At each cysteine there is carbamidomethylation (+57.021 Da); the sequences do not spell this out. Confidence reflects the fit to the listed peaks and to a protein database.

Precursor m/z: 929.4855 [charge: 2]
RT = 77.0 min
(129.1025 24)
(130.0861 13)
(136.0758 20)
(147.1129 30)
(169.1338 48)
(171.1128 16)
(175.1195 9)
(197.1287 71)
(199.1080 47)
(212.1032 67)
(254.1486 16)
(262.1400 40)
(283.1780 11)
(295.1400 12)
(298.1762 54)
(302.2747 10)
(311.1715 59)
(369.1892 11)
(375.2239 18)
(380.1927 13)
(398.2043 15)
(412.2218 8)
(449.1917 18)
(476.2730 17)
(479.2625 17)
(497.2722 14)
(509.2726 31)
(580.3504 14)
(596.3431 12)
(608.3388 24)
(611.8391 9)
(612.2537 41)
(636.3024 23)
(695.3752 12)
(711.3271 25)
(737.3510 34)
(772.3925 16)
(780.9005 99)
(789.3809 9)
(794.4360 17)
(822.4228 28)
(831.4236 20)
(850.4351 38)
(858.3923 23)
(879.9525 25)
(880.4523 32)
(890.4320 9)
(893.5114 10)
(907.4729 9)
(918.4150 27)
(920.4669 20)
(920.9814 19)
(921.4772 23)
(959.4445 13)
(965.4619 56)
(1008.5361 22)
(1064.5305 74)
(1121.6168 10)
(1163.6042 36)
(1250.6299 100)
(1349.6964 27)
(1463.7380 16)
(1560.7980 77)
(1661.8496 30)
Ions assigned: {"y(1)": 147.1129, "y(2)": 262.1400, "y(3)": 375.2239, "y(4)": 476.2730, "y(5)": 636.3024, "y(6)": 737.3510, "y(7)": 850.4351, "y(8)": 965.4619, "y(9)": 1064.5305, "y(10)": 1163.6042, "y(11)": 1250.6299, "y(12)": 1349.6964, "y(13)": 1463.7380, "y(14)": 1560.7980, "y(14)^2": 780.9005, "y(15)": 1661.8496, "y(15)^2": 831.4236, "y(16)^2": 879.9525, "b(2)": 197.1287, "b(3)": 298.1762, "b(5)": 509.2726, "b(6)": 608.3388, "b(7)": 695.3752, "b(8)": 794.4360, "b(9)": 893.5114, "b(10)": 1008.5361, "b(11)": 1121.6168, "y(1)-H2O": 129.1025, "y(1)-NH3": 130.0861, "y(14)-NH3^2": 772.3925, "y(15)-H2O^2": 822.4228, "a(2)": 169.1338, "precursor-NH3^2": 920.9814, "int. PT-CO": 171.1128, "int. PT": 199.1080, "int. PN": 212.1032, "int. PNV": 311.1715, "int. PNVS": 398.2043, "int. TPNV": 412.2218, "int. PNVSV": 497.2722, "int. PNVSVV": 596.3431, "y(16)^2 iso1": 880.4523, "precursor-NH3^2 iso1": 921.4772}
Rank 1: VPTPNVSVVDLTCTLDK, very high
Chemical formula: C80H136N20O28S
Matched intensity: 81%
Bond coverage: 16 of 16
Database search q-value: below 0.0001
Organism: Ectocarpus siliculosus
Residues whose order the peaks leave open: none

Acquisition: The sample analysed here came from Ectocarpus siliculosus. Sample details: strain: Ec32; material: histones from isolated nuclei; extract: acid-extracted histones, SDS-PAGE gel band, protease digest. Proteins were cut into peptides with trypsin. The instrument was Q Exactive HF-X, and the fragmentation method was HCD.